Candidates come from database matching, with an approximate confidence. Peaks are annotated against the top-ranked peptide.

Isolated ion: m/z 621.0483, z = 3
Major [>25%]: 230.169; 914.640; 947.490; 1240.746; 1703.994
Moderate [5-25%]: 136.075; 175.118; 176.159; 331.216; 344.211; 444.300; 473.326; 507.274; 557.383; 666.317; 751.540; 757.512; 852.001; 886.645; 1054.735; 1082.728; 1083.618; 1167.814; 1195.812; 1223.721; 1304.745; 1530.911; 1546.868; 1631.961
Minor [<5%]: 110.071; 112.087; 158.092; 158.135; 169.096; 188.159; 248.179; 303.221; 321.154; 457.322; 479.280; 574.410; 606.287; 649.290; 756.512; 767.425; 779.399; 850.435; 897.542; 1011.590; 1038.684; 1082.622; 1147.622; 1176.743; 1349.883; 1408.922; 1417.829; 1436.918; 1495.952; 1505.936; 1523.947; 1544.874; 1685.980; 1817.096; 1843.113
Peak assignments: 175.118: y(1), 666.317: y(6), 779.399: y(7), 850.435: y(8), 947.490: y(9), 1304.745: y(10), 1417.829: y(11), 1530.911: y(12), 331.216: b(1), 444.300: b(2), 557.383: b(3), 914.640: b(4), 1082.728: b(6), 1195.812: b(7), 1349.883: b(9), 1436.918: b(10), 1523.947: b(11), 158.092: y(1)-17, 321.154: y(2)-17, 649.290: y(6)-17, 1505.936: b(11)-18, 303.221: a(1), 886.645: a(4), 1054.735: a(6), 1167.814: a(7), 1408.922: a(10), 1495.952: a(11), 112.087: immonium R-17, 136.075: immonium Y, 230.169: cleaved tag
What it could be:
* [TMT6plex]-TLLK[TMT6plex]PALPGSSYR, probability 99%
PTMs: a TMT 6/10/11-plex tag on the N-terminus and a TMT 6/10/11-plex tag on K4; Formula: C80[13C]8H147N19[15N]2O22; Monoisotopic mass: 1860.1239 Da; Precursor error: -0.4 ppm; Intensity explained: 49%; Bonds covered: 11 of 12; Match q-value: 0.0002; Order not shown by the fragments: P8-G9

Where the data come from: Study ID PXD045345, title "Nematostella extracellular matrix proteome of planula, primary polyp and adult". Material from Nematostella vectensis was analysed. Digestion enzyme: trypsin. Acquired on Q Exactive.